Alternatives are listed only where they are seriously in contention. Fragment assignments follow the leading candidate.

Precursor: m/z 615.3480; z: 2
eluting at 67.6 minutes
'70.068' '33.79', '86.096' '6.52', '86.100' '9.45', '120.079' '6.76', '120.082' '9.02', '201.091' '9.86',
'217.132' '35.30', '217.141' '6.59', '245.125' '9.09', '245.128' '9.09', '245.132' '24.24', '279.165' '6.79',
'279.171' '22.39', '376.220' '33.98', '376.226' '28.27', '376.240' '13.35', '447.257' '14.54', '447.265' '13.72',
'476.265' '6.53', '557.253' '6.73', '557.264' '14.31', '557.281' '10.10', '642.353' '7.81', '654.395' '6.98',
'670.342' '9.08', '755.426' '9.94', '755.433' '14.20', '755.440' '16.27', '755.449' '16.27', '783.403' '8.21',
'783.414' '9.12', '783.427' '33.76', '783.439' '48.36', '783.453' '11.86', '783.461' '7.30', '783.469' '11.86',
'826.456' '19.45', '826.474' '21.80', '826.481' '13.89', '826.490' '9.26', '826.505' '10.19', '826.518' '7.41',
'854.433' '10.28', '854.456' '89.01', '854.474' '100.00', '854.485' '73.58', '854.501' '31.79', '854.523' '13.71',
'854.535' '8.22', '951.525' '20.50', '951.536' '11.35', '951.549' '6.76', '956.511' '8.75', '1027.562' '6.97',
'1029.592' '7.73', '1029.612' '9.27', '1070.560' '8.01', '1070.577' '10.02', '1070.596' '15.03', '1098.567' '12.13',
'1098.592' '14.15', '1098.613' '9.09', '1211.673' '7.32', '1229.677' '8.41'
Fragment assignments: 279.171 y2 | 376.226 y3 | 447.257 y4 | 1029.612 y9 | 201.091 b2 | 557.264 b5 | 670.342 b6 | 783.439 b7 | 854.474 b8 | 951.525 b9 | 476.265 b9++ | 1098.592 b10 | 642.353 a6 | 755.440 a7 | 826.481 a8 | 1070.596 a10 | 70.068 imm. P | 86.096 imm. L/I | 120.082 imm. F
Call: AEAERLLAPFL (confidence 99%)
Precursor error: -0.1 ppm; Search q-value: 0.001; Protein match: Tetratricopeptide repeat protein 39B (TTC39B, Q5VTQ0); Protein positions: 376-386; Species: Homo sapiens; Neutral mass: 1228.681 Da; Order not shown by the fragments: A1-E2, A3-R5

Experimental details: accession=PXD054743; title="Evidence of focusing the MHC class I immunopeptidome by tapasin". In terms of species, the sample is from Homo sapiens. The study asks whether the peptide-editing chaperone tapasin focuses the MHC class I peptide repertoire toward high-affinity ligands. MHC class I peptides were eluted from 721.220 cells engineered to express tapasin and one of three closely related allomorphs: HLA-B*44:02 (tapasin dependent), HLA-B*44:05 (tapasin independent) or HLA-B*44:05 W147A (tapasin dependent). The peptides of each line were fractionated into pools and analysed by mass spectrometry. Conditions of this sample: strain: LCL 721.220; material: B-lymphoblast cell line; genotype: HLA-B*44:05 W147A mutant with tapasin; extract: MHC class I immunoaffinity purified peptides, acid eluted; fraction: 1. Protease treatment was omitted before the peptides were measured. Which instrument? TripleTOF 5600.